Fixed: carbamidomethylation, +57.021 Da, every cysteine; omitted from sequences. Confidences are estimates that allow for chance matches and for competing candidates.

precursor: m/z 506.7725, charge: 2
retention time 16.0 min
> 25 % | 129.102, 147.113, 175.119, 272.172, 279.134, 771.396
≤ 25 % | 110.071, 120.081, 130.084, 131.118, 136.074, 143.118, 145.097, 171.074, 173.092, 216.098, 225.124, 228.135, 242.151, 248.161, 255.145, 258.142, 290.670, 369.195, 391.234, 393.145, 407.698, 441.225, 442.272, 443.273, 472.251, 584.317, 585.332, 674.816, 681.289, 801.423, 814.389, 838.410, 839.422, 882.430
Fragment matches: 175.119: y1+, 272.172: y2+, 472.251: y4+, 585.332: y5+, 771.396: y7+, 242.151: b2+, 255.145: y2-NH3+, 882.430: y8-NH3+, 441.225: y8-H2O++, 225.124: b2-NH3+
Peptide call: LQGELAEPR
Confidence: very strong
Modifications: none; Calculated monoisotopic mass: 1011.5349 Da; Precursor mass error: -4.4 ppm; Matched intensity: 34%; Bond coverage: 5 of 8; From protein: tRNA (cytosine(34)-C(5))-methyltransferase (NSUN2, A0AAA9SZ98); Taxon: Bos taurus; Neutral mass: 1011.530 Da; Stretches of unproven order: L1-Q2, G3-E4, A6-E7

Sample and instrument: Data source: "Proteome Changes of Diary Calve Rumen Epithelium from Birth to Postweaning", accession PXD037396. organism=Bos taurus. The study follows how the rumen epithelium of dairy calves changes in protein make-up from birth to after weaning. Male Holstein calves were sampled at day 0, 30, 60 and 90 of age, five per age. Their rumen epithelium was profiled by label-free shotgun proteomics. Sample details: strain: Holstein; material: rumen epithelium. Proteolysis was carried out with trypsin. The instrument in this experiment was Q Exactive HF; ions were fragmented by HCD.